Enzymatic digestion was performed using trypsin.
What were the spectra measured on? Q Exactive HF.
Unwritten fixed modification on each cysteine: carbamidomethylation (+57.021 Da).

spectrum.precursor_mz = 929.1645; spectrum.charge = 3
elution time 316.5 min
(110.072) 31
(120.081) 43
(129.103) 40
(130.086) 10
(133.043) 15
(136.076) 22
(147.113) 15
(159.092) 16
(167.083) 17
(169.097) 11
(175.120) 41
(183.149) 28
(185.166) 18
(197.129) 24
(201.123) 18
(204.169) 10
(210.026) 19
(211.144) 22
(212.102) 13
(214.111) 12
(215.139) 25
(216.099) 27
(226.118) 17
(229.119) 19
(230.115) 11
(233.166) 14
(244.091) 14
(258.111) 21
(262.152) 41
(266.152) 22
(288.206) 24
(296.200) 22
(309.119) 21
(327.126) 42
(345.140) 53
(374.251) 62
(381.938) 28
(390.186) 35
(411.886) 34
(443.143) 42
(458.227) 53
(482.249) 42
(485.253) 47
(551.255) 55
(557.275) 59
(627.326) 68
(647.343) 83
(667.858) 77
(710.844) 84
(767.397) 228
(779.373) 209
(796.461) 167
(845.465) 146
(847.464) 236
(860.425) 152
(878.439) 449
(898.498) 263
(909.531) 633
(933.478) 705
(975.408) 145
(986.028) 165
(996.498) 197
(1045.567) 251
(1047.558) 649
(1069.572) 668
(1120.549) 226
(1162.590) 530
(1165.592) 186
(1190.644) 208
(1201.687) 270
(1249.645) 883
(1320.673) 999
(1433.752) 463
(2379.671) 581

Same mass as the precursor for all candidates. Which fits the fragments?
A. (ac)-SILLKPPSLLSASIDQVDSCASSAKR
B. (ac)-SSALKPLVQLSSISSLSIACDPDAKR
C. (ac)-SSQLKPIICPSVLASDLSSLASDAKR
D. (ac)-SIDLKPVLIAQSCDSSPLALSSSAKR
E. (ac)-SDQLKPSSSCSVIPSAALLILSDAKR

It's C: (ac)-SSQLKPIICPSVLASDLSSLASDAKR.

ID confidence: very strong, 99%
Fragment matches: y13 = 1320.673 | y12 = 1249.645 | b9 = 1069.572 | b8 = 909.531 | y11 = 1162.590 | y14 = 1433.752 | y8 = 847.464 | b7 = 796.461 | y6 = 647.343 | b12-H2O++ = 667.858 | b11++ = 627.326 | y3 = 374.251 | b4 = 458.227 | b3 = 345.140 | b3-H2O = 327.126 | y1 = 175.120 | int(PI-CO) = 183.149 | int(SQ) = 216.099 | int(PI) = 211.144 | int(DL) = 229.119 | int(LS) = 201.123 | imm. C(cam) = 133.043